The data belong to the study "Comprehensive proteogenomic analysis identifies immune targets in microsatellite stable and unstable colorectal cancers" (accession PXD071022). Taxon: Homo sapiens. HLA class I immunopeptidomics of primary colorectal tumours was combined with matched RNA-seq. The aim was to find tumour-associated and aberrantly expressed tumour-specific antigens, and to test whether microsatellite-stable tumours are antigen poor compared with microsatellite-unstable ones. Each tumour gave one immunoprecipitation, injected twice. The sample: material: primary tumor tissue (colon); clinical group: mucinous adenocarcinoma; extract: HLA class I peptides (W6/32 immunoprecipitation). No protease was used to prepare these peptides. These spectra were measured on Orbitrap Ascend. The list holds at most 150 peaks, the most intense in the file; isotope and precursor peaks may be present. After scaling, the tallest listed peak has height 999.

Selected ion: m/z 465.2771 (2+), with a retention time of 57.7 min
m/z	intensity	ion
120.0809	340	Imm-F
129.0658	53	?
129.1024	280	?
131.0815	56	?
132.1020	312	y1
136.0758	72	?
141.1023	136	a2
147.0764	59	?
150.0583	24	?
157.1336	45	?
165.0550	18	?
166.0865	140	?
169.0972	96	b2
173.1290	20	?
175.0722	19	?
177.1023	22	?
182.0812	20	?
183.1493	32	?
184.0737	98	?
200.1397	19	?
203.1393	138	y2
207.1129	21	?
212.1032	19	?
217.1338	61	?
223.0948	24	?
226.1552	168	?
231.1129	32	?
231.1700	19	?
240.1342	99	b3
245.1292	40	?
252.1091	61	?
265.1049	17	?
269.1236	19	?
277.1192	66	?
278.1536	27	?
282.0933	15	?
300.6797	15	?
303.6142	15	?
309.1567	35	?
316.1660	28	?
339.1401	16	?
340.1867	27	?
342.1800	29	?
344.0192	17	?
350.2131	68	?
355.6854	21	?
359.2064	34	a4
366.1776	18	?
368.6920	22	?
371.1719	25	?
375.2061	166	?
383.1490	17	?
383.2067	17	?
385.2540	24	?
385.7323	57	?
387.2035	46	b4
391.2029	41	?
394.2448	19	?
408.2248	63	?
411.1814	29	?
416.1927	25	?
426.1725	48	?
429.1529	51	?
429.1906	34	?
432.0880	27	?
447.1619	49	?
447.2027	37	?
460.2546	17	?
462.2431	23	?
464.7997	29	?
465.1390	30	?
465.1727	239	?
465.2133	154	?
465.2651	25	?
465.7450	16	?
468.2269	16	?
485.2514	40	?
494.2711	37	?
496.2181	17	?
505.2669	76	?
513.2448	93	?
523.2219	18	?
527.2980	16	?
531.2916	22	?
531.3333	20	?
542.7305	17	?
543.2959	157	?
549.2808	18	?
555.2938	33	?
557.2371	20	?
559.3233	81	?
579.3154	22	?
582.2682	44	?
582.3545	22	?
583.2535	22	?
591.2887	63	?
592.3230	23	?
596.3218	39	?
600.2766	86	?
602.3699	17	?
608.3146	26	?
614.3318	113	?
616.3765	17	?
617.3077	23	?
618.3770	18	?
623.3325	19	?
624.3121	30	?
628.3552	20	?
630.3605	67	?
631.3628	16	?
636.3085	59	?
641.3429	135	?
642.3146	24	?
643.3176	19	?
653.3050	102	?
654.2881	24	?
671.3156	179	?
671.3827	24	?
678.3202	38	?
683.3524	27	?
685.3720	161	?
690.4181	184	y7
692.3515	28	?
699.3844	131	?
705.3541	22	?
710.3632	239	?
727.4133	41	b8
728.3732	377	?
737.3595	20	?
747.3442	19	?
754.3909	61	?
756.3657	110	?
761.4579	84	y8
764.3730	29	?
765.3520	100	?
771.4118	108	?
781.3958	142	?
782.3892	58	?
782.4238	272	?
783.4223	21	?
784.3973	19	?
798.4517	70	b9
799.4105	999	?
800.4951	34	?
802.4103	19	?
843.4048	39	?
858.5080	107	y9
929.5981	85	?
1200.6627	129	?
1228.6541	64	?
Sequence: APAFVAAVAL (probable)
PTMs: none
Calculated monoisotopic mass: 928.5382 Da
Precursor error: +1.6 ppm
Backbone bonds with an ion: 6 of 9
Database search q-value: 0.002
Source protein: Semaphorin-4F (SEMA4F, O95754)
Location: 224-233
Observed mass: 928.540 Da
Residues the ladder does not order: V5-V8
Another precursor seems to contribute: KPPNGFSAI, 2+, precursor 465.76. Ions: 226.1552: b2, 494.2711: b5, 641.3429: b6, 705.3541: y7, 728.3732: b7, 799.4105: b8, 802.4103: y8